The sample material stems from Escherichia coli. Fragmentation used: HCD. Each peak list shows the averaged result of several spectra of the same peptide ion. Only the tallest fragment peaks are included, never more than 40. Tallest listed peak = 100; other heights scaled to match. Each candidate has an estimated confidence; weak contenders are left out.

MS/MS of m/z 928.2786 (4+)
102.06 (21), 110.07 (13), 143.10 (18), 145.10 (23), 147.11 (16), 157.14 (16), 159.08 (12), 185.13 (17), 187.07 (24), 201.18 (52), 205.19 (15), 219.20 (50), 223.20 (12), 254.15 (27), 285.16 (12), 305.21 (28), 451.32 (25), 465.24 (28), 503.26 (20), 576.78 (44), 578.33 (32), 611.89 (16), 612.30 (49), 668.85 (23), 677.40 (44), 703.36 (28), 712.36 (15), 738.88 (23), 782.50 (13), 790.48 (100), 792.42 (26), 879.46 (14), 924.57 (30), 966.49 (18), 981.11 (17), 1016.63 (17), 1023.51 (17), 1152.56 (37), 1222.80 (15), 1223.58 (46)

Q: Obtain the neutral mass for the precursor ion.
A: It is 3709.085 Da, since (m/z − 1.00728) × 4 gives that value.

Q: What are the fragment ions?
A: 451.32 y1 +K(+304.21) | 790.48 y4 +PNQ | 611.89 y5^2+ +K(+304.21) | 782.50 y8^2+ +ELV | 924.57 y11^2+ +GNI | 981.11 y12^2+ +I | 1016.63 y13^2+ +A | 465.24 b1 +(+304.21)-C(+57.02) | 578.33 b2 +I | 677.40 b3 +V | 792.42 b4 +D | 879.46 b5 +S | 966.49 b6 +S | 1023.51 b7 +G | 1152.56 b8 +E | 1223.58 b9 +A | 157.14 int(AL-CO) | 159.08 int(SA) | 185.13 int(AL) | 187.07 int(GE) | 285.16 int(IGN) | 102.06 immonium E | 305.21 tag ion

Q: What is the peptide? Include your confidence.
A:
  (+304.21)-C(+57.02)IVDSSGEALSAALAIGNIELVK(+304.21)PNQK(+304.21), 99%

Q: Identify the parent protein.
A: ATP-dependent 6-phosphofructokinase isozyme 2 (pfkB, P06999), residues 163 to 189.

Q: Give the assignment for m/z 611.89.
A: m/z 611.89 is identified as y5^2+, representing the last 5 residues (KPNQK), charge 2+.